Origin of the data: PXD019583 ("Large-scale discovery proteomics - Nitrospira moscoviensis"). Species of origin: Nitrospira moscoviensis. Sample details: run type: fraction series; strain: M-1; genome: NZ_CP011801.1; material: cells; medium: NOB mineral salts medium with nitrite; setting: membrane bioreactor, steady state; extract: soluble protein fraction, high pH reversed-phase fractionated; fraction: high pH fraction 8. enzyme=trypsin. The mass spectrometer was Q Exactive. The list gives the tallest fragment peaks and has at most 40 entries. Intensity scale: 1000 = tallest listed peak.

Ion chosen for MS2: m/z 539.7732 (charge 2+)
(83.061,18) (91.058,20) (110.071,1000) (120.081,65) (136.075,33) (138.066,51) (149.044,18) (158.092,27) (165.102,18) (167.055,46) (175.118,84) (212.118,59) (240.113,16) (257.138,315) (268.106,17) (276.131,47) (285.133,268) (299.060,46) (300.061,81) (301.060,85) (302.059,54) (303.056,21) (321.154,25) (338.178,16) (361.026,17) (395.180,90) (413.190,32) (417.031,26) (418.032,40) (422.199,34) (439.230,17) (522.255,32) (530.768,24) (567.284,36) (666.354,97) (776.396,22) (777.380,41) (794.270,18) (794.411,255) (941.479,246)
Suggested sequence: HFQVQTYR, probability 99%
Mods: none; Backbone bonds with an ion: 7 of 7; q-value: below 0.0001; From protein: ATP synthase gamma chain (atpG, A0A0K2G6Y5); Protein's organism: Nitrospira moscoviensis
Peak identities: 110.071 immonium H, 120.081 immonium F, 136.075 immonium Y, 158.092 y(1)-NH3+, 175.118 y(1)+, 257.138 a(2)+, 276.131 int FQ, 285.133 b(2)+, 321.154 y(2)-NH3+, 338.178 y(2)+, 395.180 b(3)-H2O+, 413.190 b(3)+, 422.199 y(3)-NH3+, 439.230 y(3)+, 530.768 p-H2O++, 567.284 y(4)+, 666.354 y(5)+, 776.396 y(6)-H2O+, 777.380 y(6)-NH3+, 794.411 y(6)+, 941.479 y(7)+